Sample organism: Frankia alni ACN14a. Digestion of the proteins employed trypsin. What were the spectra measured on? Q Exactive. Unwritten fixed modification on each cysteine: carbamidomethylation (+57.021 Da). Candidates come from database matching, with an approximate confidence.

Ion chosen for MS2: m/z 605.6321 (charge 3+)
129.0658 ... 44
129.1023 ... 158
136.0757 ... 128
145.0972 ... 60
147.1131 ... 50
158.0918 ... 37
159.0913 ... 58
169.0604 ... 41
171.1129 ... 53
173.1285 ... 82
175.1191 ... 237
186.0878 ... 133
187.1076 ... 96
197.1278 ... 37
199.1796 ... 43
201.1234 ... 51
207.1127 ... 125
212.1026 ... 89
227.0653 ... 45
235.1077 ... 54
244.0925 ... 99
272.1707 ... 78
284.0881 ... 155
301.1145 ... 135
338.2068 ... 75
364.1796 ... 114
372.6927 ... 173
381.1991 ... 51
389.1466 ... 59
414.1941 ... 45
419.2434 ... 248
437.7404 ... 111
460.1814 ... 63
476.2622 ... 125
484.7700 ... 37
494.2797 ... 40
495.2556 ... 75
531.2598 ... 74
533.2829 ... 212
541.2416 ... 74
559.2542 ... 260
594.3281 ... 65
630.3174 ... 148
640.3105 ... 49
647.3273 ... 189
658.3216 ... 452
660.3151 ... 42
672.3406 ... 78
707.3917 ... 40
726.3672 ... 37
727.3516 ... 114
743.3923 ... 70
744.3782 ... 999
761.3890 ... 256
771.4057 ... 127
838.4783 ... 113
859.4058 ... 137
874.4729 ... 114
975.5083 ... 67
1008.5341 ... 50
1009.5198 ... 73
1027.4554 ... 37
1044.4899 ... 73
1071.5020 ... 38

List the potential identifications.
VPM(+15.99)GSAVIGQDPNGPGFR [99%]

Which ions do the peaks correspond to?
158.0918,y1-NH3
171.1129,int(AV)
175.1191,y1
186.0878,int(GQ)
197.1278,b2
212.1026,int(PN)
244.0925,int(QD)
301.1145,int(GQD)
364.1796,y7-NH3^2
372.6927,y7^2
389.1466,int(PM(+15.99)GS)
476.2622,y4
495.2556,b6-CH4SO
531.2598,a6
533.2829,y5
541.2416,b6-H2O
559.2542,b6
594.3281,b7-CH4SO
640.3105,b7-H2O
647.3273,y6
658.3216,b7
727.3516,y7-NH3
744.3782,y7
771.4057,b8
859.4058,y8
1027.4554,y10-NH3
1044.4899,y10

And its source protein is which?
3-ketoacyl-CoA thiolase (Thiolase I, acetyl-CoA transferase) (fadA, Q0RG14), residues 124 to 141.

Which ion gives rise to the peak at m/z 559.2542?
Ion: b6. m/z: 559.2542. Corresponds to the first 6 residues (VPMGSA), charge 1+.

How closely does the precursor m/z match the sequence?
theoretical_mz=605.6333; error=-2.0 ppm.

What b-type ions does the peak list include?
b2, b6, b7 and b8.